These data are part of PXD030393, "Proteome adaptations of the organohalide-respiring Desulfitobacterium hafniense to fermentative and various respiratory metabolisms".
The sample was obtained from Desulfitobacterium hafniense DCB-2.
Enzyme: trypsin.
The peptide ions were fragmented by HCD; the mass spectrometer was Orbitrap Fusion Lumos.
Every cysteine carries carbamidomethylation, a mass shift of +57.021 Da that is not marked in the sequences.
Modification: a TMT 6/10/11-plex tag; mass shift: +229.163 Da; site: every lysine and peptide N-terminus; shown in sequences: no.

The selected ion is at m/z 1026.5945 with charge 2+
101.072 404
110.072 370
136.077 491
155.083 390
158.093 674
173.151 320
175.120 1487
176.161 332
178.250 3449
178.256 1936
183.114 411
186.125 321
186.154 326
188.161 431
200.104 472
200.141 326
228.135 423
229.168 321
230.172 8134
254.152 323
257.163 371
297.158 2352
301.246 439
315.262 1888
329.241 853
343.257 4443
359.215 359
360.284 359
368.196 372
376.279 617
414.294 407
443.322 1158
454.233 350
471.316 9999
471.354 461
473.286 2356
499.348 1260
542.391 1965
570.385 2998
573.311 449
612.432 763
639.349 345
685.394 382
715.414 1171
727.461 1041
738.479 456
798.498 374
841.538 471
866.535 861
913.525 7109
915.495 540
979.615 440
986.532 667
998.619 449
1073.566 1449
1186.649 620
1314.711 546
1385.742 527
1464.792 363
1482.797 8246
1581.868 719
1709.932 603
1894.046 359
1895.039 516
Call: IQVPAQISAAELEAQVR
Estimated probability: 0.99
Modifications: only the fixed ones
Formula: C87[13C]4H155N24[15N]O28
Bond coverage: 12 of 16
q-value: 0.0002
Source protein: Leucine--tRNA ligase (leuS, B8FUR3)
Protein positions: 781-797
Residues the ladder does not order: A10-E11, L12-E13, A14-V16
Interpreted peaks:
y1+ 175.120
y4+ 473.286
y6+ 715.414
y8+ 915.495
y9+ 986.532
y10+ 1073.566
y11+ 1186.649
y12+ 1314.711
y13+ 1385.742
y14+ 1482.797
y15+ 1581.868
y16+ 1709.932
b1+ 343.257
b2+ 471.316
b3+ 570.385
b5+ 738.479
b6+ 866.535
b7+ 979.615
y1-NH3+ 158.093
y2-NH3+ 257.163
y14-H2O+ 1464.792
a1+ 315.262
a2+ 443.322
a3+ 542.391
internal AQ 200.104
internal QV-CO 200.141
internal QV 228.135
internal PAQ 297.158
imm(Q) 101.072
whole tag 230.172